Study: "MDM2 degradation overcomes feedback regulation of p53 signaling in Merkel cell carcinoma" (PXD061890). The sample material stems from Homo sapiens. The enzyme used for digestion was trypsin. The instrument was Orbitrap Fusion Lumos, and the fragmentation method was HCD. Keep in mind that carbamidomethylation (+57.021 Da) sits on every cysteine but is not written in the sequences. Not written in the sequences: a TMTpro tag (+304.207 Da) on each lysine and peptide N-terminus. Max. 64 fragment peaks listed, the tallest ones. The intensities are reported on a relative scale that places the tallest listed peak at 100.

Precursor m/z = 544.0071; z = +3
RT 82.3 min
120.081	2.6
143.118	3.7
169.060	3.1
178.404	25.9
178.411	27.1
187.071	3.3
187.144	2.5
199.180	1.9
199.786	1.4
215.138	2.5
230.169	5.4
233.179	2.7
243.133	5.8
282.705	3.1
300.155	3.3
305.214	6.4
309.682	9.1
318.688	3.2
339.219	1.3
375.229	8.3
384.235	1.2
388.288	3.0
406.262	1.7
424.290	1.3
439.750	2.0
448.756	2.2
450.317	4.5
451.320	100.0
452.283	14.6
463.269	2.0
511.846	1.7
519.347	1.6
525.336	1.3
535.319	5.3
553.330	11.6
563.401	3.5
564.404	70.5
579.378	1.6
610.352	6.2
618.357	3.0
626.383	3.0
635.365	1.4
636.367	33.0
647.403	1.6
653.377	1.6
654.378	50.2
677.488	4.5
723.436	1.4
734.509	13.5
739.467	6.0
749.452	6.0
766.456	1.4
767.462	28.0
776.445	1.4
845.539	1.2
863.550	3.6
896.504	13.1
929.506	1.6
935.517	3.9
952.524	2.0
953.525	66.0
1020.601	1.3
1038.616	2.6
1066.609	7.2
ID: FTTLEGLLK (very strong)
Formula: C64[13C]14H130N12[15N]4O20
Calculated mass: 1628.9998 Da
Bond coverage: 8 of 8
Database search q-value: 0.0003
Organism: Homo sapiens
Annotated peaks: y1 = 451.320, y2 = 564.404, y2^2 = 282.705, y3 = 677.488, y4 = 734.509, y5 = 863.550, b1 = 452.283, b2 = 553.330, b3 = 654.378, b4 = 767.462, b5 = 896.504, b6 = 953.525, b7 = 1066.609, y5-H2O = 845.539, b2-H2O = 535.319, b3-H2O = 636.367, b4-H2O = 749.452, b6-H2O = 935.517, a1 = 424.290, a2 = 525.336, a3 = 626.383, a4 = 739.467, a7 = 1038.616, internal EG-H2O = 169.060, internal EG = 187.071, internal TL-CO = 187.144, internal TL = 215.138, internal LE = 243.133, internal LEG = 300.155, immonium F = 120.081, cleaved tag = 305.214